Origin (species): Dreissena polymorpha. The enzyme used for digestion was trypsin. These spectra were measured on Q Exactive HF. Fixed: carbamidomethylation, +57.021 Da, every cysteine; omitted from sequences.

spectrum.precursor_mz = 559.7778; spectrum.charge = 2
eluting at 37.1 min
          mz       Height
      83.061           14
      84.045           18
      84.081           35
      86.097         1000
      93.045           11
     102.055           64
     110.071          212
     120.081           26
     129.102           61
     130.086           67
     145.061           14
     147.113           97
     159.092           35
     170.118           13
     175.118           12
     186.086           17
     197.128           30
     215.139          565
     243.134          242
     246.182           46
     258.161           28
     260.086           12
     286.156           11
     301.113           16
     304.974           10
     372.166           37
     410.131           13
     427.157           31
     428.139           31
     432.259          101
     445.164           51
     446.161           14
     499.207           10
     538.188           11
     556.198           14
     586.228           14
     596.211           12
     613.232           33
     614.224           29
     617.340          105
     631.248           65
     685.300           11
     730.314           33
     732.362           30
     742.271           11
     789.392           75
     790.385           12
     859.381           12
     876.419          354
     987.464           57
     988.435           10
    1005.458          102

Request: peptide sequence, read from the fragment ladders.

Given a precursor m/z of 559.7778 and a charge of 2+, the neutral mass equals 1117.541 Da.

The y series goes from the C-terminus, and its starting value is water plus a proton (19.018):
y1 147.113: +128.095 = K
y2 246.182: +99.069 = V
y3 432.259: +186.077 = W
y5 617.340: +185.081 = a gap that could be A + N, or G + Q
y6 732.362: +115.022 = D
y7 789.392: +57.030 = G
y8 876.419: +87.027 = S
y9 1005.458: +129.039 = E
Going from the last y ion to the whole peptide (MH+): 113.09 = L/I

The steps fix LESGD<gap 185.081>WVK, where a mass stands for residues that they leave open. Any L could be I.

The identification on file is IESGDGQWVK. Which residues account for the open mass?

The gap of 185.081 is GQ, calculated 185.080.
Peptide mass: 1117.540 Da (calculated).

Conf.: secure
What each peak is: 147.113: y1, 246.182: y2, 432.259: y3, 617.340: y5, 732.362: y6, 789.392: y7, 876.419: y8, 1005.458: y9, 243.134: b2, 129.102: y1-H2O, 130.086: y1-NH3, 859.381: y8-NH3, 987.464: y9-H2O, 988.435: y9-NH3, 215.139: a2, 145.061: internal SG, 186.086: internal GQ, 258.161: internal WV-CO, 260.086: internal SGD, 286.156: internal WV, 301.113: internal DGQ, 372.166: internal GQW, 84.045: E-H2O immonium, 84.081: K-NH3 immonium, 86.097: L/I immonium, 102.055: E immonium, 159.092: W immonium